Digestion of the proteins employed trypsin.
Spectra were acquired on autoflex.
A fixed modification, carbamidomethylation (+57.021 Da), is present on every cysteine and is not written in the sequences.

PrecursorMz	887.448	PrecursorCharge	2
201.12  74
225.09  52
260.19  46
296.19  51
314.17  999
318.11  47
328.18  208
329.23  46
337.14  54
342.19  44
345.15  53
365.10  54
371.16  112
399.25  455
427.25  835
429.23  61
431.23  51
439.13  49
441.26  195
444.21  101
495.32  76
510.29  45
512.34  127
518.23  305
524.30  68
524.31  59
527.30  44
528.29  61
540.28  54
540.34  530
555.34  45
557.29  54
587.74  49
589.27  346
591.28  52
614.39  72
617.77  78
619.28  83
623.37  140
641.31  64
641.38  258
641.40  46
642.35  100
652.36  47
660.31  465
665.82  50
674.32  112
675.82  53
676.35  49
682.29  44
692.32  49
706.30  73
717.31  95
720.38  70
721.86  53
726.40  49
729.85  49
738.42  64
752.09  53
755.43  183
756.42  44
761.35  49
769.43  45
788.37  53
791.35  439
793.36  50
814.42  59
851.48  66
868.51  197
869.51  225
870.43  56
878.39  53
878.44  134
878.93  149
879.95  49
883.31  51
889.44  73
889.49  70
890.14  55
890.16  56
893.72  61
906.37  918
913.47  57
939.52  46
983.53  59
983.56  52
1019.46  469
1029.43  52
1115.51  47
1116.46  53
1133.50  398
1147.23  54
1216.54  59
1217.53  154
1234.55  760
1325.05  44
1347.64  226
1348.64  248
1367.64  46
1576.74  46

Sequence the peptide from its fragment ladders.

For the precursor at m/z 887.448 in charge state 2+, the neutral mass is 1772.881 Da.

The y series goes from the C-terminus, and its starting value is water plus a proton (19.018):
y(n) 371.16: +352.14 = an unresolved gap
y(n) 518.23: +147.07 = F
y(n) 589.27: +71.04 = A
y(n) 660.31: +71.04 = A
y(n) 791.35: +131.04 = M
y(n) 906.37: +115.02 = D
y(n) 1019.46: +113.09 = L/I
y(n) 1133.50: +114.04 = N
y(n) 1234.55: +101.05 = T
y(n) 1347.64: +113.09 = L/I
MH+ minus the last y ion: 426.25 = an unresolved gap

b series, reading in from the N-terminus, initial value a proton (1.007):
b(n) 314.17: +313.16 = an unresolved gap
b(n) 427.25: +113.08 = L/I
b(n) 540.34: +113.09 = L/I
b(n) 641.38: +101.04 = T
b(n) 755.43: +114.05 = N
b(n) 868.51: +113.08 = L/I
b(n) 983.53: +115.02 = D

These steps get as far as <gap 313.16>LLTNLDMAAF<gap 352.14>, leaving the gaps open. Read L as L or I.

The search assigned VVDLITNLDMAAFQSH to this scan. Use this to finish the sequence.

313.16 = VVD (calculated 313.164)
352.14 = QSH (calculated 352.150)
Whole peptide: calculated 1772.877 Da, measured 1772.881.

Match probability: 0.99
Annotation: 314.17 (b3+), 318.11 (internal DMA), 371.16 (y3+), 427.25 (b4+), 444.21 (internal TNLD), 512.34 (a5+), 518.23 (y4+), 540.34 (b5+), 589.27 (y5+), 617.77 (y11++), 623.37 (b6-H2O+), 641.38 (b6+), 660.31 (y6+), 665.82 (y12-NH3++), 674.32 (y12++), 721.86 (y13-H2O++), 755.43 (b7+), 788.37 (y14++), 791.35 (y7+), 851.48 (b8-NH3+), 868.51 (b8+), 878.44 (p-H2O++), 878.93 (p-NH3++), 906.37 (y8+), 983.53 (b9+), 1019.46 (y9+), 1115.51 (y10-H2O+), 1116.46 (y10-NH3+), 1133.50 (y10+), 1216.54 (y11-H2O+), 1217.53 (y11-NH3+), 1234.55 (y11+), 1347.64 (y12+), 1348.64 (y12+ 13C)